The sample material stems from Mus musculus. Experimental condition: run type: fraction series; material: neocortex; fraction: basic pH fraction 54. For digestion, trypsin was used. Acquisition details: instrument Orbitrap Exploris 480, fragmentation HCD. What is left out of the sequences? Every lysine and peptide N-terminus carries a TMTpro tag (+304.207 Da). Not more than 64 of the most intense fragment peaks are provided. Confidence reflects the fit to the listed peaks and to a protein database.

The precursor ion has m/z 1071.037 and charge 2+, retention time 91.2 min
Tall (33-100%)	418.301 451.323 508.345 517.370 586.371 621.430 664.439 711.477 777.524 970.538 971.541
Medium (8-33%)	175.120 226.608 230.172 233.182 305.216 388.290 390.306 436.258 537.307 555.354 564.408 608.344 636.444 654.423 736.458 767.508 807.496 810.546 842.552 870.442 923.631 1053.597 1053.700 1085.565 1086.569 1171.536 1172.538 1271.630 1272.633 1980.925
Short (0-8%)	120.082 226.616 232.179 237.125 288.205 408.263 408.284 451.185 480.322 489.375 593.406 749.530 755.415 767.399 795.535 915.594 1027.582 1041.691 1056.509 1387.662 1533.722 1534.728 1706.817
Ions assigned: y1 +R (175.120), y2 +L (288.205), y5 +NAL (586.371), y9 (970.538), y10 +D (1085.565), y12 +AD (1271.630), y14 +FD (1533.722), b1 +M (436.258), b2 +T (537.307), b3 +A (608.344), b4 +F (755.415), b5 +D (870.442), b7 +AD (1056.509), b8 +D (1171.536), a1 (408.263), immonium F (120.082), cleaved tag (305.216), y9 M+1 (971.541), y10 M+1 (1086.569), b8 M+1 (1172.538), y14 M+1 (1534.728)
Interpretation: MTAFDADDPATDNALLR (prob. 0.99)
Calculated monoisotopic mass: 2140.0431 Da; Precursor neutral mass: 2140.059 Da; Stretches of unproven order: A6-D7, P9-D12, N13-L15